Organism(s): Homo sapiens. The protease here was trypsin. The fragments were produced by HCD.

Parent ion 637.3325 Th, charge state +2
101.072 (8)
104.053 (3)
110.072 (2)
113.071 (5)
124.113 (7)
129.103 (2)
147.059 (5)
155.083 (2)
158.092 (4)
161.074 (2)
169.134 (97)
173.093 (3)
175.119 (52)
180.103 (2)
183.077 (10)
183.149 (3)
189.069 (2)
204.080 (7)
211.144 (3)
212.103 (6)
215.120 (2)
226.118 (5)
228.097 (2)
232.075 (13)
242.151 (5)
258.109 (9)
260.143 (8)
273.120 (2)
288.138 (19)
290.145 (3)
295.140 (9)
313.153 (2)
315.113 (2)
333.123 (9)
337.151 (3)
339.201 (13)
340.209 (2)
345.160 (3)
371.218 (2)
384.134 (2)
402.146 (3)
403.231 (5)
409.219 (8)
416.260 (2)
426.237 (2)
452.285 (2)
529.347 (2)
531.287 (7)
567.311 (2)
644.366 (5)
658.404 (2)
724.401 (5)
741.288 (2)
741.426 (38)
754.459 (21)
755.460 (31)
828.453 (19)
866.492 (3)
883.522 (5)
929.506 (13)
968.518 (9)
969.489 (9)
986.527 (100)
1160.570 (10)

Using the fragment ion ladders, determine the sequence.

The 2+ precursor at m/z 637.3325 corresponds to a neutral mass of 1272.650 Da.

y ladder (C-terminus first), start = water + proton (19.018):
y1 175.119: +156.101 = R
y2 290.145: +115.026 = D
y3 403.231: +113.086 = L/I
y4 531.287: +128.056 = Q
y5 644.366: +113.079 = L/I
y6 741.426: +97.060 = P
y7 828.453: +87.027 = S
y8 929.506: +101.053 = T
y9 986.527: +57.021 = G
Final y -> MH+: 287.13 = tentatively M + R, or T + W, order unknown

The b series goes from the N-terminus, and its starting value is a proton (1.007):
b2 288.138: +287.131 = tentatively M + R, or T + W, order unknown
b3 345.160: +57.022 = G

Putting the steps together: [287.131]GTSPLQLDR. This is not a full sequence. L is written for L/I.

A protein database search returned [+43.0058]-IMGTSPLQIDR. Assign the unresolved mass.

[+43.0058]-IM accounts for the 287.131 gap (calc. 287.130).
Peptide mass: 1272.650 Da (calculated).

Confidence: almost certain, 99%
Marked peaks: imm(Q) (101.072); imm(M) (104.053); a1 (129.103); y1-NH3 (158.092); int MG-CO (161.074); y1 (175.119); int PL-CO (183.149); int MG (189.069); int PL (211.144); int LQ (242.151); a2 (260.143); y2-NH3 (273.120); b2 (288.138); y2 (290.145); int PLQ (339.201); b3 (345.160); y6++ (371.218); y3 (403.231); int SPLQ (426.237); int PLQI (452.285); y4 (531.287); int PLQID (567.311); y5 (644.366); y6-NH3 (724.401); y6 (741.426); y7 (828.453); y8 (929.506); y9-H2O (968.518); y9-NH3 (969.489); y9 (986.527)
Probable second peptide in the scan: EAGMQPQLQIR, 2+, precursor 635.83. Ions: b3 (258.109); y3 (416.260); y4 (529.347); y6 (754.459)